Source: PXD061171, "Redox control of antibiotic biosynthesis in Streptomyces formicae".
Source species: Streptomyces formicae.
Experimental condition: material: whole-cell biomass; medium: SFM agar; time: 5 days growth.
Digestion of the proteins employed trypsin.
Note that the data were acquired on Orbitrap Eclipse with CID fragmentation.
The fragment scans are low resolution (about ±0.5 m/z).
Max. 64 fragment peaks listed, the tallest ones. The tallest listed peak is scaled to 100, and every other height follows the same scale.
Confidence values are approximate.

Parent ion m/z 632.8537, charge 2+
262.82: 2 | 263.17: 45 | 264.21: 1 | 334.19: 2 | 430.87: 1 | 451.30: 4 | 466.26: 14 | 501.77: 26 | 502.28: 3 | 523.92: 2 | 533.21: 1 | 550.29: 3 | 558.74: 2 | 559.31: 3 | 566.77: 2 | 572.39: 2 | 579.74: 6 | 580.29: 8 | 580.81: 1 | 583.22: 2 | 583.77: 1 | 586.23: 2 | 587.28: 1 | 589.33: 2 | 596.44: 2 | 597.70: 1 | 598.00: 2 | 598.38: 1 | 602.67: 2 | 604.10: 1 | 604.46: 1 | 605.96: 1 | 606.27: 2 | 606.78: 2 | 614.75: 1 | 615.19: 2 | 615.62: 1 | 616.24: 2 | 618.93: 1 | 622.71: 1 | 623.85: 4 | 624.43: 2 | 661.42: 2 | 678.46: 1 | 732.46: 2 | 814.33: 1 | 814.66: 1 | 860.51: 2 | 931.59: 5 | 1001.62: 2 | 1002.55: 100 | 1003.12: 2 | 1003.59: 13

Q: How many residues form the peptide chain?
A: 9 residues.

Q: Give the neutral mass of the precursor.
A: Subtract 1.00728 from the m/z and multiply the result by 2: 1263.693 Da.

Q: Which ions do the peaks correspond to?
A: y2 = 263.17; y3 = 334.19; b3 = 661.42; b6 = 931.59; b7 = 1002.55; prec-18^2+ = 623.85

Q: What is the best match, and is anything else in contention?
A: [+304.2071]-WAVAQAAPF
Posterior probability: 0.99

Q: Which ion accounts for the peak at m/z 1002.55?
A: mz=1002.55; ion=b7; description=the first 7 residues (WAVAQAA), charge 1+

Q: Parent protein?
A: Putative secreted protein (KY5_0172, A0A291Q0G6), residues 152 to 160.